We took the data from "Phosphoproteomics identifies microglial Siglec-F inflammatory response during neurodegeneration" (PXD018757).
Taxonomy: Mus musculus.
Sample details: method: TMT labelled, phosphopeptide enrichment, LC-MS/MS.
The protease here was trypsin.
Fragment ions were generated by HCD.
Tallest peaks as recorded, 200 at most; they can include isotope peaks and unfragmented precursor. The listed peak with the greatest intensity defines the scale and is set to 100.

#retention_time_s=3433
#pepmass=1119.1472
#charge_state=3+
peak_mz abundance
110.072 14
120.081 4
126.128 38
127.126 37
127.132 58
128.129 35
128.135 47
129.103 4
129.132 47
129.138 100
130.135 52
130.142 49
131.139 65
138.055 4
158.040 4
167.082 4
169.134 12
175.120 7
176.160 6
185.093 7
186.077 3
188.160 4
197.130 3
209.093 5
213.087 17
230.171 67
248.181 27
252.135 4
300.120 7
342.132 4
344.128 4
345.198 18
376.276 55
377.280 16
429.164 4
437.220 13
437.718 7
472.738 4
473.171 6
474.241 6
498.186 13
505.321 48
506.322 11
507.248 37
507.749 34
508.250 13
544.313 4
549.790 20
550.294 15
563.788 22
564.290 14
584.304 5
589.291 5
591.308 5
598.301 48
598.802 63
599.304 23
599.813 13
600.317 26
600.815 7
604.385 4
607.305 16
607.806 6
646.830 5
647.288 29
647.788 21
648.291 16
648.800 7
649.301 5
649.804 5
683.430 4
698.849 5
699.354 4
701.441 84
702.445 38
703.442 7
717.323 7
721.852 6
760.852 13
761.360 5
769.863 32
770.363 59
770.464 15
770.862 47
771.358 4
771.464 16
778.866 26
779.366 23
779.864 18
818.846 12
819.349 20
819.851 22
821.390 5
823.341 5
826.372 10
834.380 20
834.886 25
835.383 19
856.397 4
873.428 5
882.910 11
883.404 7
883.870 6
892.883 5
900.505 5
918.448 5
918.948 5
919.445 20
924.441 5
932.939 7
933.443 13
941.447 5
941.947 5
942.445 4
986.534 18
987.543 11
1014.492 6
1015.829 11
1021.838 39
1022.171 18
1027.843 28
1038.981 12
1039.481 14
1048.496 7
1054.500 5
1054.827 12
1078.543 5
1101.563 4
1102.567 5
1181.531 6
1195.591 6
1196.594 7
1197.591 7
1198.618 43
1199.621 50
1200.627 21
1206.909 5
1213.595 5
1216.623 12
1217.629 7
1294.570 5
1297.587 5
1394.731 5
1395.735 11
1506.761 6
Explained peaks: 126.128 is reporter ion, 127.126 is reporter ion, 127.132 is reporter ion, 128.129 is reporter ion, 128.135 is reporter ion, 129.132 is reporter ion, 129.138 is reporter ion, 130.135 is reporter ion, 130.142 is reporter ion, 131.139 is reporter ion, 230.171 is cleaved tag, 300.120 is int(PDS), 342.132 is int(DEP), 344.128 is int(PMD), 345.198 is b1+, 376.276 is y1+, 377.280 is y1+ isotope, 429.164 is int(PDSE), 437.220 is b5++, 437.718 is b5++ isotope, 472.738 is b6++, 473.171 is int(PMDE), 474.241 is b2+, 505.321 is y2+, 506.322 is y2+ isotope, 507.248 is b7-H3PO4++, 507.749 is b7-H3PO4++ isotope, 508.250 is b7-H3PO4++ 2nd isotope, 563.788 is b8-H3PO4++, 564.290 is b8-H3PO4++ isotope, 599.813 is y9-H3PO4++, 604.385 is y3+, 647.288 is b9-H3PO4++, 647.788 is b9-H3PO4++ isotope, 648.291 is b9-H3PO4++ 2nd isotope, 683.430 is y4-H2O+, 701.441 is y4+, 702.445 is y4+ isotope, 703.442 is y4+ 2nd isotope, 717.323 is b4+, 770.464 is y5-H3PO4+, 818.846 is b12-H3PO4++, 819.349 is b12-H3PO4++ isotope, 819.851 is b12-H3PO4++ 2nd isotope, 856.397 is b5-NH3+, 873.428 is b5+, 986.534 is y7-H3PO4+, 987.543 is y7-H3PO4+ isotope, 1101.563 is y8-H3PO4+, 1102.567 is y8-H3PO4+ isotope, 1181.531 is y8-H2O+, 1198.618 is y9-H3PO4+, 1199.621 is y9-H3PO4+ isotope, 1200.627 is y9-H3PO4+ 2nd isotope, 1394.731 is y11-H3PO4+
Matches: {"[TMT6plex]-DENERAS[Phospho]LS[Phospho]PMDEPVPDSES[Phospho]PVEK[TMT6plex]": "99%"}
Elemental formula: C125[13C]8H216N31[15N]2O59P3S
Calculated monoisotopic mass: 3354.4059 Da
Error: +4.1 ppm
Explained intensity: 56%
Protein match: Microtubule-associated protein 1B (Map1b, P14873)
Location: 1365-1388
Species: Mus musculus
Neutral mass: 3354.420 Da